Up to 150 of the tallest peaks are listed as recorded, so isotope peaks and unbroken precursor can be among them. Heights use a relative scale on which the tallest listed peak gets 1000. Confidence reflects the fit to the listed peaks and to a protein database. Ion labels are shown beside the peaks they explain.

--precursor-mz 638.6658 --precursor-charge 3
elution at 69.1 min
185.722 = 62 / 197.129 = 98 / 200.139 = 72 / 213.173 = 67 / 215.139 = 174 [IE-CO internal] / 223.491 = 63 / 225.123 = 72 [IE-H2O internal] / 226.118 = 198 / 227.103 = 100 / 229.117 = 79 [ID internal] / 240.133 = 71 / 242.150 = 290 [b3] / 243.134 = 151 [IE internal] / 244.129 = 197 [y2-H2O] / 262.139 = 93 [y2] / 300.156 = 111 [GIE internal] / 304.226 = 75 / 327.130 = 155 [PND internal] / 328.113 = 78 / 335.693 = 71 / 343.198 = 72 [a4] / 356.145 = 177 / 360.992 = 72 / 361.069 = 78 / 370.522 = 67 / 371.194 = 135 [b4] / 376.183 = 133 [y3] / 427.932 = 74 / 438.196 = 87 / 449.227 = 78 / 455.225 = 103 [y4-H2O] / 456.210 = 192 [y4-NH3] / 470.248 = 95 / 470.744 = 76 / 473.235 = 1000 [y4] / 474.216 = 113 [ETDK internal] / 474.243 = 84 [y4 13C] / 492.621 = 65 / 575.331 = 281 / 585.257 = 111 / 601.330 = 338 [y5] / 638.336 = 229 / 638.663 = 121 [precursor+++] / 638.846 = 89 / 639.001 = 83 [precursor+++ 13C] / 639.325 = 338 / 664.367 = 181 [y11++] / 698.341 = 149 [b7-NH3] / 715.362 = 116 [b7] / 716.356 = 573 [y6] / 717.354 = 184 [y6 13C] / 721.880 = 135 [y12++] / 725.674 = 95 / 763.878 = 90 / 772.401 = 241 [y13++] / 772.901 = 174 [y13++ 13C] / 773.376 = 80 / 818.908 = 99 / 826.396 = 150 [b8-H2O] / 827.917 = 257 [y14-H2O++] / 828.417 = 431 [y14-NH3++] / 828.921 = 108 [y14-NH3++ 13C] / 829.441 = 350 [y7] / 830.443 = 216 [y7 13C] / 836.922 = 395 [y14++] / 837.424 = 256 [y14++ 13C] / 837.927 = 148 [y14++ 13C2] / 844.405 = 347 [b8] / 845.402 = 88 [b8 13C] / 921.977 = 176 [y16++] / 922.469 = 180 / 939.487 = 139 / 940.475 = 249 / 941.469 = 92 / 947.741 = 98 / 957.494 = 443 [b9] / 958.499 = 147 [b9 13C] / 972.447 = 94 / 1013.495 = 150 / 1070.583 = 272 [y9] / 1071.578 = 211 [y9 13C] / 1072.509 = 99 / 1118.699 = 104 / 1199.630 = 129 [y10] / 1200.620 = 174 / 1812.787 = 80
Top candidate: AGIETDKEIQIDKPNDK (prob. 0.99)
Theoretical neutral mass: 1912.9742 Da
Error: +0.7 ppm
Backbone bonds with an ion: 14 of 16
Organism: Chlorobaculum tepidum
Neutral mass: 1912.976 Da

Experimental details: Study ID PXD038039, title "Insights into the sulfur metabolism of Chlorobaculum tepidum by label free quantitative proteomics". Sampled organism(s): Chlorobaculum tepidum TLS. Sample conditions: material: whole cell lysate; time: 40 hours post incubation. Digestion enzyme: trypsin. Fragmentation: HCD.